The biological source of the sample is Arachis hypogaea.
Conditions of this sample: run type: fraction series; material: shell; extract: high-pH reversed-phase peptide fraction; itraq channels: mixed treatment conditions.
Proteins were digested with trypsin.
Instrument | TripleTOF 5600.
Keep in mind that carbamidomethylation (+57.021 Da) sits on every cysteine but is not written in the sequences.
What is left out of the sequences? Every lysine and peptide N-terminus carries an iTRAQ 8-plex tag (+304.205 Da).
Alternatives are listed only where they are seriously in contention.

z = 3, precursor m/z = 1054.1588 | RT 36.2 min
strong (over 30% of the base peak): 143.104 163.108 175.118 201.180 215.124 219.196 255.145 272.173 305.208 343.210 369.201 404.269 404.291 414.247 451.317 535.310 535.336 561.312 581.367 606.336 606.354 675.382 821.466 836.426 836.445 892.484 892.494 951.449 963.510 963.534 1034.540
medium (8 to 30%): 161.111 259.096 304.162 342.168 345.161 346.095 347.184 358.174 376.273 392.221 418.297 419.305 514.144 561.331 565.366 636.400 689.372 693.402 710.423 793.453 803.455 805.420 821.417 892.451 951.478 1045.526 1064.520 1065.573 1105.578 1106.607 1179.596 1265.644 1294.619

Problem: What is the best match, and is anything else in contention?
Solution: VMASQAAAADDDGEDDDDLDFQFAAPR (confidence 99%)

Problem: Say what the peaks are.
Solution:
175.12,y1
255.15,y2-17
272.17,y2
343.21,y3
358.17,int ASQA
414.25,y4
561.31,y5
606.35,b3
675.38,b4-18
689.37,y6
693.40,b4
836.45,y7
892.48,b6
951.48,y8
963.53,b7
1105.58,b9
1179.60,y10
1294.62,y11

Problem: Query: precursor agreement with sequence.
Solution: Computed m/z 1054.1367, giving +21.0 ppm error.

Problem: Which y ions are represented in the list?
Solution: y1, y2, y3, y4, y5, y6, y7, y8, y10 and y11.